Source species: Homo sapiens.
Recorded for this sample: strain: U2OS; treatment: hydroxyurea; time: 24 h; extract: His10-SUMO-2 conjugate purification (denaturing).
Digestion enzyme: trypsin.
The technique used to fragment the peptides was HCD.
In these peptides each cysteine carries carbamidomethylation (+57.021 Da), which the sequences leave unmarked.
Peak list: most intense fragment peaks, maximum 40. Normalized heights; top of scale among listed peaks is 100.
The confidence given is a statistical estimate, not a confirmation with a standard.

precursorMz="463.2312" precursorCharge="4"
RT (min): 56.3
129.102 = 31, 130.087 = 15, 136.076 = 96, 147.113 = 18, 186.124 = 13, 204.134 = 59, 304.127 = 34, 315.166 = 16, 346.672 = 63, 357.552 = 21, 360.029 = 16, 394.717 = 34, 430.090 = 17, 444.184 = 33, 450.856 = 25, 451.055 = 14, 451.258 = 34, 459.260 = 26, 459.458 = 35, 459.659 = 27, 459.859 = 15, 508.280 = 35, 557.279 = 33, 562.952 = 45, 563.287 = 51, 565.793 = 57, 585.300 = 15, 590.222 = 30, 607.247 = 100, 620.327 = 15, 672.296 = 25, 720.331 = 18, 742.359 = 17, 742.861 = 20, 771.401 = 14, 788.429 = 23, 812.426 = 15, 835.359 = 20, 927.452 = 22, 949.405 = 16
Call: YGRDDIDNIAREVEGK
Confidence: 99%
Modified residues: none; Chemical formula: C77H124N24O29; Precursor error: -0.5 ppm; Protein match: SWI/SNF-related matrix-associated actin-dependent regulator of chromatin subfamily A member 1 (SMARCA1, P28370); Position in protein: 863-878; Neutral mass: 1848.896 Da; Order not shown by the fragments: G2-D5, A10-E14
What each peak is:
129.102 = 31 y1-H2O, 130.087 = 15 y1-NH3, 136.076 = 96 immonium Y, 147.113 = 18 y1, 186.124 = 13 y2-H2O, 204.134 = 59 y2, 304.127 = 34 b5(2+), 315.166 = 16 y3-H2O, 346.672 = 63 unassigned, 357.552 = 21 unassigned, 360.029 = 16 unassigned, 394.717 = 34 y7(2+), 430.090 = 17 unassigned, 444.184 = 33 int. GRDD, 450.856 = 25 unassigned, 451.055 = 14 unassigned, 451.258 = 34 y8(2+), 459.260 = 26 unassigned, 459.458 = 35 unassigned, 459.659 = 27 unassigned, 459.859 = 15 unassigned, 508.280 = 35 y9(2+), 557.279 = 33 y10-NH3(2+), 562.952 = 45 y15(3+), 563.287 = 51 y15(3+) 13C, 565.793 = 57 y10(2+), 585.300 = 15 unassigned, 590.222 = 30 b5-NH3, 607.247 = 100 b5, 620.327 = 15 unassigned, 672.296 = 25 unassigned, 720.331 = 18 b6, 742.359 = 17 unassigned, 742.861 = 20 unassigned, 771.401 = 14 y7-NH3, 788.429 = 23 y7, 812.426 = 15 unassigned, 835.359 = 20 b7, 927.452 = 22 unassigned, 949.405 = 16 b8